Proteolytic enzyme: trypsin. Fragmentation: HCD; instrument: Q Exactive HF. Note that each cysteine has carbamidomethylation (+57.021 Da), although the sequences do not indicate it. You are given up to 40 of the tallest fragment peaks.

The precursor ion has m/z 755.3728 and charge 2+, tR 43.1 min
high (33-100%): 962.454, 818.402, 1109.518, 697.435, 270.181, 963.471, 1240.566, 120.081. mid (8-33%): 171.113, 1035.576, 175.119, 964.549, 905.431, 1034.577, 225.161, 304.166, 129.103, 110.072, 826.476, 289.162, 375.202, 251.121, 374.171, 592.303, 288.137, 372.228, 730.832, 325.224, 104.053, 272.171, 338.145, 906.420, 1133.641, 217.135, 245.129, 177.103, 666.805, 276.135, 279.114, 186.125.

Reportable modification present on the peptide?
No, there is none to report.

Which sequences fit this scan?
IGVMFGSPETTTGGR, 99%

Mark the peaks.
- 104.053: Imm-M
- 120.081: Imm-F
- 171.113: b2
- 175.119: y1
- 251.121: int(MF-CO)
- 270.181: b3
- 279.114: int(MF)
- 288.137: int(GVM)
- 289.162: y3
- 592.303: y6
- 818.402: y8
- 905.431: y9
- 962.454: y10
- 1109.518: y11
- 1240.566: y12